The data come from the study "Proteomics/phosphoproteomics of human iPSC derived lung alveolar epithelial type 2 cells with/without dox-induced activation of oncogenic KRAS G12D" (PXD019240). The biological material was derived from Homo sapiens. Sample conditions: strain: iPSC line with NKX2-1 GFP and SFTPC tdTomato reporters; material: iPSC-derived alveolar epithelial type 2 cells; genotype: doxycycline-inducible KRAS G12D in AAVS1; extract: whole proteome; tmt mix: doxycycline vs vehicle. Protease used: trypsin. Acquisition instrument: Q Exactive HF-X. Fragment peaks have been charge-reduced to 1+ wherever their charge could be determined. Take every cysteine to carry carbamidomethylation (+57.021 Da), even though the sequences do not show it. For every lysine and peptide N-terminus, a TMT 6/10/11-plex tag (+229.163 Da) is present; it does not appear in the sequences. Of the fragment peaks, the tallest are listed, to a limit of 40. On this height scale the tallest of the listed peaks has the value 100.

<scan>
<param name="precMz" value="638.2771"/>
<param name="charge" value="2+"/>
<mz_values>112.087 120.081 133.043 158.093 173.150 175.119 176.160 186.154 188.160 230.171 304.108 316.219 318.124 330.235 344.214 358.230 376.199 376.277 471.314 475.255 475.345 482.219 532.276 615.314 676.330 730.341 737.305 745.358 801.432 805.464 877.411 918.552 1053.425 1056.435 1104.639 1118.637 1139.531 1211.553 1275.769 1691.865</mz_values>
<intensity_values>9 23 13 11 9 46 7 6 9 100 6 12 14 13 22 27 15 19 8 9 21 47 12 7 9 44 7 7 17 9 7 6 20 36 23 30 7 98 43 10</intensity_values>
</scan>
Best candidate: NMGM(ox)DFCR
Confidence: 99%
Molecular formula: C48[13C]4H83N14[15N]O16S3; Calculated mass: 1274.5409 Da; Precursor error: -1.0 ppm; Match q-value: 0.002; Source protein: Procollagen-lysine,2-oxoglutarate 5-dioxygenase 2 (PLOD2, O00469)
Peak annotations:
112.087: imm(R-NH3)
120.081: imm(F)
133.043: imm(C(cam))
158.093: y1-NH3
175.119: y1
230.171: cleaved tag
316.219: a1
318.124: y2-NH3
344.214: b1
475.255: b2
482.219: y3
532.276: b3
615.314: b4-CH4SO
730.341: b5-CH4SO
737.305: y6-CH4SO
877.411: b6-CH4SO